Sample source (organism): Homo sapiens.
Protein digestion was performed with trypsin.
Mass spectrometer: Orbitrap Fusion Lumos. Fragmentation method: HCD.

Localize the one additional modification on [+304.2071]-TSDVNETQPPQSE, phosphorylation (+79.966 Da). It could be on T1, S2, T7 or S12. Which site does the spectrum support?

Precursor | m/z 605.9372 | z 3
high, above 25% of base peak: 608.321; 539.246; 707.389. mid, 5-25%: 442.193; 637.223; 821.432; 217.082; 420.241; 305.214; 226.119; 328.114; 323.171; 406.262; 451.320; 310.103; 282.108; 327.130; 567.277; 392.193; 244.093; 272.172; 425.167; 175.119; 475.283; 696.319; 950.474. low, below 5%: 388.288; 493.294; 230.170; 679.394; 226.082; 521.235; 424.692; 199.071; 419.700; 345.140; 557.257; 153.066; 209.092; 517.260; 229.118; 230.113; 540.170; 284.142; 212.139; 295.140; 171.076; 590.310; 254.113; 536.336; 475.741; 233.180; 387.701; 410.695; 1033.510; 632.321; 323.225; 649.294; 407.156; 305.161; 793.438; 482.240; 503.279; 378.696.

The site is S12, and the peptide is written [+304.2071]-TSDVNETQPPQS[+79.9663]E. Supporting ion data: y4+ at 540.170 and y5+ at 637.223. Fit: S12, not T7. Ion(s) b3+ at 608.321, y5+ at 637.223 and b4+ at 707.389: match for S12, no match for S2. With the modification on S12 there is a fit to b3+ at 608.321, y5+ at 637.223 and b4+ at 707.389; with it on T1 there is not.

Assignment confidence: 99%
Fragment annotation: y4+ (540.170), y5+ (637.223), b1+ (406.262), b2+ (493.294), b3+ (608.321), b4+ (707.389), b5+ (821.432), b6+ (950.474), y2-H3PO4+ (217.082), y3-H3PO4+ (345.140), y4-H3PO4+ (442.193), y5-H3PO4+ (539.246), b2-H2O+ (475.283), b3-H2O+ (590.310), b7-H2O+ (1033.510), a4+ (679.394), a5+ (793.438), int. NE-H2O (226.082), int. QP (226.119), int. TQ (230.113), int. NE (244.093), int. QPP (323.171), tag ion (305.214)